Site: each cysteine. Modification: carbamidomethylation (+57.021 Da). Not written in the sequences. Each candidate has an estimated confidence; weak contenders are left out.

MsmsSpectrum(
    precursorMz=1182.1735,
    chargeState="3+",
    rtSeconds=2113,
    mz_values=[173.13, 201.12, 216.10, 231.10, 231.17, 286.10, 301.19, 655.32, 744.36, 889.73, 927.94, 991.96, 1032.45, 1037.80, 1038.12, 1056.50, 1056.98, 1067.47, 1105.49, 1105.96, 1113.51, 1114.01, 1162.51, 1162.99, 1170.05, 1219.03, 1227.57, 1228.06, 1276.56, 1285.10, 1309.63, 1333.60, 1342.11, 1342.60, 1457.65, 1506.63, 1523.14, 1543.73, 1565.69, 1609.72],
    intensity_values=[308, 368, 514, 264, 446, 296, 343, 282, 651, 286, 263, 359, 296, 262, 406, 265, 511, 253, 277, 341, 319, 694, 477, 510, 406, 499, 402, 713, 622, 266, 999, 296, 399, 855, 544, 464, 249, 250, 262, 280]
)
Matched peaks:
| m/z | ion |
|---|---|
| 231.17 | y2 |
| 216.10 | b3 |
| 744.36 | b8 |
| 1309.63 | b13 |
| 655.32 | b13 2+ |
| 1543.73 | b15 |
| 1105.49 | b22 2+ |
| 1162.51 | b23 2+ |
| 1219.03 | b24 2+ |
| 1276.56 | b25 2+ |
| 1333.60 | b26 2+ |
| 927.94 | b20-H3PO4 2+ |
| 991.96 | b21-H3PO4 2+ |
| 1032.45 | b21-NH3 2+ |
| 1056.50 | b22-H3PO4 2+ |
| 1113.51 | b23-H3PO4 2+ |
| 1170.05 | b24-H3PO4 2+ |
| 1227.57 | b25-H3PO4 2+ |
| 1342.11 | b27-H3PO4 2+ |
| 173.13 | int SL-CO |
| 201.12 | int SL |
| 231.10 | int TE |
| 1114.01 | b23-H3PO4 2+ iso1 |
| 1228.06 | b25-H3PO4 2+ iso1 |
Best match: TGGIGDSRPPSFHPHAGGGS(ph)QENLDNDTETDSLV
Posterior probability: 90%
Other possibilities: none
PTMs: phosphorylation on S20 | Elemental formula: C143H219N44O60P | Share of listed intensity explained: 63% | Bonds covered: 10 of 33 | Protein: Segment polarity protein dishevelled homolog DVL-3 (DVL3, Q92997) | Position in protein: 106-139 | Organism: Homo sapiens | Observed mass: 3543.499 Da | Termini: one end was not made by the enzyme

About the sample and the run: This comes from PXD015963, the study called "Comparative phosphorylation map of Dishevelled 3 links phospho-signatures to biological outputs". Species of origin: Homo sapiens. Conditions of this sample: strain: HEK293T; material: cells, anti-FLAG immunoprecipitate (DVL3 gel band); genotype: FLAG-DVL3 overexpression; treatment: RIPK4 co-expression; extract: TiO2 phosphopeptide enrichment. Digestion was done with trypsin. The instrument in this experiment was LTQ Orbitrap Elite; ions were fragmented by HCD.